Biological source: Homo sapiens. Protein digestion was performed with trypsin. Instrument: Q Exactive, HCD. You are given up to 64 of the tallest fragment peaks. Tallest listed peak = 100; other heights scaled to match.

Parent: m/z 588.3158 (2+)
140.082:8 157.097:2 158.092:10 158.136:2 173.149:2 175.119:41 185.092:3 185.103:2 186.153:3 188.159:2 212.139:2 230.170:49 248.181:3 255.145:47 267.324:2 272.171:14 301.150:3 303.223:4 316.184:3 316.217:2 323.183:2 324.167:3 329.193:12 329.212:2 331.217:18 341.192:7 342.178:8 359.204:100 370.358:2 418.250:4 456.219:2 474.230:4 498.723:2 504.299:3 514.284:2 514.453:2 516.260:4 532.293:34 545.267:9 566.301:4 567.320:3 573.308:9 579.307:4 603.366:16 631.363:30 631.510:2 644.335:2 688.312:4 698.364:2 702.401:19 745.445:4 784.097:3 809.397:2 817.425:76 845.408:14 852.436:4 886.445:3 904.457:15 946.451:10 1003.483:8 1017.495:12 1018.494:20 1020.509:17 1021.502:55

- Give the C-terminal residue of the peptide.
  Arginine (R).

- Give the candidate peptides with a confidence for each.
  {"(tmt)-TSNVADSPR": "very high, 99%"}

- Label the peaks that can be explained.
  157.10 internal SP-CO
158.09 y1-NH3+
175.12 y1+
185.09 internal SP
230.17 tag ion
255.15 y2-NH3+
272.17 y2+
301.15 internal SNV
303.22 a1+
331.22 b1+
341.19 y3-H2O+
342.18 y3-NH3+
359.20 y3+
418.25 b2+
456.22 y4-H2O+
474.23 y4+
504.30 a3+
514.28 b3-H2O+
532.29 b3+
545.27 y5+
579.31 p-H2O++
603.37 a4+
631.36 b4+
644.34 y6+
702.40 b5+
817.43 b6+
845.41 y8+
886.45 b7-H2O+
904.46 b7+

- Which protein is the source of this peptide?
  Translocating chain-associated membrane protein 1 (TRAM1, Q15629), residues 359 to 367.

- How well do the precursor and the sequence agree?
  theoretical_mz=588.3145; error=+2.2 ppm.

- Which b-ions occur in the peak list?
  b1, b2, b3, b4, b5, b6 and b7.

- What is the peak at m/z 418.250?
  The ion b2+ accounts for m/z 418.250: the first 2 residues (TS), charge 1+.